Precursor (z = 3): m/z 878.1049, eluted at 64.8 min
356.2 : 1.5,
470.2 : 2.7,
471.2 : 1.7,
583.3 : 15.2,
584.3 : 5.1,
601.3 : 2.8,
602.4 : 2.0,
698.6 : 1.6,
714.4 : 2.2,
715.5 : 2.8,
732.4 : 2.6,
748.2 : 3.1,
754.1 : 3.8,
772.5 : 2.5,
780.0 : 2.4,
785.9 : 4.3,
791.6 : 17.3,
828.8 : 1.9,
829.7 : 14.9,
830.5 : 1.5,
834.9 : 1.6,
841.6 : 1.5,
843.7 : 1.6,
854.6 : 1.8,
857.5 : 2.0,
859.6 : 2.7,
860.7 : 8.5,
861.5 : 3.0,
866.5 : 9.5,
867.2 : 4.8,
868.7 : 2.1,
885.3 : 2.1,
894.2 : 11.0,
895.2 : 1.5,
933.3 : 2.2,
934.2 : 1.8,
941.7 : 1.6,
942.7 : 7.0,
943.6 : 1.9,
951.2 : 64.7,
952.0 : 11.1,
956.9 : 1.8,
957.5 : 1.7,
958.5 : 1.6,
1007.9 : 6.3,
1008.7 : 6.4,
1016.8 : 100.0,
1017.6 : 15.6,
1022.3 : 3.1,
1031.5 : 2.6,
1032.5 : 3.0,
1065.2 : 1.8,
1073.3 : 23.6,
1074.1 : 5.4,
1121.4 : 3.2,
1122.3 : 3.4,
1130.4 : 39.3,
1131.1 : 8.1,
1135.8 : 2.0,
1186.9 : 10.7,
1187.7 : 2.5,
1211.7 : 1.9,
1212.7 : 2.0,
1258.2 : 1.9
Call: EMINLMNENNLTELEIEKEGLR (strong)
Mods: none | Formula: C110H186N30O40S2 | Calculated mass: 2631.2884 Da | Share of listed intensity explained: 64% | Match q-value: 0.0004
Peak identities: y13^2+ 772.5, y14^2+ 829.7, y15^2+ 894.2, y16^2+ 951.2, y17^2+ 1016.8, y18^2+ 1073.3, y19^2+ 1130.4, y20^2+ 1186.9, y20^3+ 791.6, b5 601.3, b6 732.4, b4-18 470.2, b5-18 583.3

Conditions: Conditions of this sample: run type: fraction series; organism: Methanosaeta and Candidatus Velamenicoccus archaeovorus (enrichment culture); material: cells; medium: methanogenic medium with limonene as carbon source; fraction: gel slice 10. Protease: trypsin. Acquired on LTQ Orbitrap Velos with CID. Fragment tolerance: 0.5 m/z.